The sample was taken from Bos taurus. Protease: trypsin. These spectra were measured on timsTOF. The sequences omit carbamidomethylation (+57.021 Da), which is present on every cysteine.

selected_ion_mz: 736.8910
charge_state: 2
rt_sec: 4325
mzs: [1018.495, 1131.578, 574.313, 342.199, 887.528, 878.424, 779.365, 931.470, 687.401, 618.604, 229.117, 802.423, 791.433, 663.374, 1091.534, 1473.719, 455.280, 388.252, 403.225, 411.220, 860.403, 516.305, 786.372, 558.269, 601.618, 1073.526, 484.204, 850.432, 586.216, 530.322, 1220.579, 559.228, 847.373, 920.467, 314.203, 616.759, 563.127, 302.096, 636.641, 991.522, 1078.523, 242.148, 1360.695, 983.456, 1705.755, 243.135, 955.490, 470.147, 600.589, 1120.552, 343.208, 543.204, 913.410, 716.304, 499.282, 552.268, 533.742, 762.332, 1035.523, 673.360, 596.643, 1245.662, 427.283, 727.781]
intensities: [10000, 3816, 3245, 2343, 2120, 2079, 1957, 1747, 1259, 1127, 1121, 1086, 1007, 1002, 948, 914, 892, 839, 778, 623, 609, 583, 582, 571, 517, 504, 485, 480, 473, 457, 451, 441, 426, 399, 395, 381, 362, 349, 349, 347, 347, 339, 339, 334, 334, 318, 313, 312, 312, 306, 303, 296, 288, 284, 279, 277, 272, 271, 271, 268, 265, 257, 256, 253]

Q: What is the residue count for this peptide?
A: 13 residues long.

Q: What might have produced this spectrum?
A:
  LDIISEDIGELQK, probability 99%

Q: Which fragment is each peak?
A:
  229.117 b_2
  242.148 internal LQ
  314.203 a_3
  342.199 b_3
  388.252 y_3
  455.280 b_4
  499.282 y_4-H2O
  574.313 y_5
  687.401 y_6
  786.372 b_7
  802.423 y_7
  931.470 y_8
  1018.495 y_9
  1131.578 y_10

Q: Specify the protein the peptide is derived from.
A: 54 kDa nucleoporin (NUP54, A0AAA9TE19), residues 408 to 420.